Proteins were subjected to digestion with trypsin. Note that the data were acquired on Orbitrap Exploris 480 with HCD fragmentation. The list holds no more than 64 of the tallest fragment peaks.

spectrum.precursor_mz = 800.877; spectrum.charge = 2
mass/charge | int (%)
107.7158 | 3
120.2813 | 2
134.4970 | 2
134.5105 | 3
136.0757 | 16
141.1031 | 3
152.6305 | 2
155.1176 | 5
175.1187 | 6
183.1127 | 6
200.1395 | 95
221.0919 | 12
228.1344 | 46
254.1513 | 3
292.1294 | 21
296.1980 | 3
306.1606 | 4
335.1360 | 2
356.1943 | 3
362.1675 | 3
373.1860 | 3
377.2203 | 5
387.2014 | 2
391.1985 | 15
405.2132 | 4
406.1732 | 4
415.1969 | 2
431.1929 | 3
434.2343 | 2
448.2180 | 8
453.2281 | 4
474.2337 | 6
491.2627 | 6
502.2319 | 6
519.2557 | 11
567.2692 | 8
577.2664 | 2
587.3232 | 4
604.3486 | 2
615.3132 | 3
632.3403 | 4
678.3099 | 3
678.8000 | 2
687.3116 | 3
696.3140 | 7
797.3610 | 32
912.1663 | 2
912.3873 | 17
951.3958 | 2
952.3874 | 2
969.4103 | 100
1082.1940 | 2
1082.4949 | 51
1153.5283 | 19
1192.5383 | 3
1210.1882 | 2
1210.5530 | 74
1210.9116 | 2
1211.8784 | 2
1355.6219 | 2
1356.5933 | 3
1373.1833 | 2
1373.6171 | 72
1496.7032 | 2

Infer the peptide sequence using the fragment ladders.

Precursor m/z 800.877, charge 2+, neutral mass 1599.739 Da.

From the C-terminus, the y series, with water plus one proton (19.018) as its origin:
y1 175.1187: +156.1009 = R
y2 306.1606: +131.0419 = M
y3 453.2281: +147.0675 = F
y4 567.2692: +114.0411 = N
y5 696.3140: +129.0448 = E
y6 797.3610: +101.0470 = T
y7 912.3873: +115.0263 = D
y8 969.4103: +57.0230 = G
y9 1082.4949: +113.0846 = L/I
y10 1153.5283: +71.0334 = A
y11 1210.5530: +57.0247 = G
y12 1373.6171: +163.0641 = Y
From the last y ion up to MH+: 227.13 = maybe A + R, or L/I + N, or Q + V; order not shown

b series, read from the N-terminus, starting from a proton (1.007):
b2 228.1344: +227.1271 = maybe A + R, or L/I + N, or Q + V; order not shown
b3 391.1985: +163.0641 = Y
b4 448.2180: +57.0195 = G
b5 519.2557: +71.0377 = A
b6 632.3403: +113.0846 = L/I

Putting the steps together: [227.1271 Da]YGALGDTENFMR. This is not a full sequence. Mass does not tell L from I, so L stands for either.

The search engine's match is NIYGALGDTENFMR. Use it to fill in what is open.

NI weighs 227.127, for the gap of 227.1271.
Whole peptide: calculated 1599.735 Da, measured 1599.739.

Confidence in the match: confident
Fragment annotation: 969.4103 is y8; 200.1395 is a2; 1210.5530 is y11; 1373.6171 is y12; 1082.4949 is y9; 228.1344 is b2; 797.3610 is y6; 292.1294 is int. YGA; 1153.5283 is y10; 912.3873 is y7; 136.0757 is immonium Y; 391.1985 is b3; 221.0919 is int. YG; 519.2557 is b5; 448.2180 is b4; 567.2692 is y4; 696.3140 is y5; 502.2319 is b5-17; 491.2627 is a5; 175.1187 is y1; 405.2132 is int. IYGA; 453.2281 is y3; 306.1606 is y2; 632.3403 is b6; 431.1929 is b4-17; 687.3116 is y12^2+; 1356.5933 is y12-17; 373.1860 is b3-18; 615.3132 is b6-17; 678.3099 is y5-18; 1192.5383 is y11-18; 577.2664 is y10^2+; 952.3874 is y8-17; 951.3958 is y8-18; 604.3486 is a6; 678.8000 is y12-17^2+